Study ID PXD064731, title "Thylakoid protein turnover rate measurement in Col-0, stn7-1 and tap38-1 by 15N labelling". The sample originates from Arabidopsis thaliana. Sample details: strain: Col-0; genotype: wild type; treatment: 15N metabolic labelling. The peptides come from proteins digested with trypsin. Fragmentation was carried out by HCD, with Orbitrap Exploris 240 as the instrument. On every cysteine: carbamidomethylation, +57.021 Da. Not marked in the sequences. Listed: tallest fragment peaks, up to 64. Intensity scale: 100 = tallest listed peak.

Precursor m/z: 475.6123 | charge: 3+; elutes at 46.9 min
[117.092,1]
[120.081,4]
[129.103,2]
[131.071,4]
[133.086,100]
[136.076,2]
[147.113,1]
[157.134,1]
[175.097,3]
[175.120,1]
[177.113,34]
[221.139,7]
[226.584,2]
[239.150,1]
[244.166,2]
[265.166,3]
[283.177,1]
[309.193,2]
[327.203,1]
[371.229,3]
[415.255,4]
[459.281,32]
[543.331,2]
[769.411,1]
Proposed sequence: KLFPGLSSSITFK, strong
Monoisotopic mass: 1423.8075 Da; Matched intensity: 5%; Backbone bonds with an ion: 3 of 12; Order not shown by the fragments: K1-G5, S7-F12
Peak labels:
imm. F	120.081
y1-H2O	129.103
y1	147.113
b5	543.331
y7	769.411